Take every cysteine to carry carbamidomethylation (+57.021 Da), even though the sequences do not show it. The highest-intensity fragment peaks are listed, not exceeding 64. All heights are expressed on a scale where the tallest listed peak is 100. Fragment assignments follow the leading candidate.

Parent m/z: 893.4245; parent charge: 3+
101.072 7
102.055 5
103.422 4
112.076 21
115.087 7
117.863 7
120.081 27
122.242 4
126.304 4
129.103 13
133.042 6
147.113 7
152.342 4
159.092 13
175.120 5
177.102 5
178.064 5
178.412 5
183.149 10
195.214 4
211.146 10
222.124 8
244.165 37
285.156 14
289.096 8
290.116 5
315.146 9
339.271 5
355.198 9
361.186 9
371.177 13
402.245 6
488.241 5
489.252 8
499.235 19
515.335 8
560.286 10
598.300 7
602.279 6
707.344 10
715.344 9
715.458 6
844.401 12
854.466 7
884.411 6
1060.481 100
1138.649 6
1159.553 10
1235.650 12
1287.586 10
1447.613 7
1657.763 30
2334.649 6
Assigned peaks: y(9) at 1060.481 | y(2) at 244.165 | y(14) at 1657.763 | imm. F at 120.081 | internal QPLC at 499.235 | internal K[Formyl]Q at 285.156 | imm. W at 159.092 | y(1)-H2O at 129.103 | y(7) at 844.401 | y(11) at 1287.586 | y(10) at 1159.553 | b(6) at 707.344 | b(5) at 560.286 | y(3)-NH3 at 355.198 | b(3) at 361.186 | internal WQ at 315.146 | b(4) at 489.252 | internal CQ at 289.096 | imm. Q at 101.072 | y(1) at 147.113 | y(12) at 1447.613 | internal PLCQV at 598.300 | y(5) at 602.279 | imm. C(cam) at 133.042 | y(15)-H2O²⁺ at 884.411 | imm. E at 102.055 | a(2) at 177.102
Top candidate: GFK[Formyl]QAFWQPLCQVSEELDDQPK, probability 50%; else [Formyl]-GFKQAFWQPLCQVSEELDDQPK, probability 40%
These differ only in where the modification sits.
Measured neutral mass: 2677.252 Da

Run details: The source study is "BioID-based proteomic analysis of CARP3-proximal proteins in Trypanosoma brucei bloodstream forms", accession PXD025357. Organism: Trypanosoma brucei. The sample: material: cells; time: bloodstream form. Proteins were cut into peptides with trypsin. Spectra from Q Exactive. These are deconvoluted peaks, so an ion of higher charge, the precursor included, can appear at its 1+ m/z.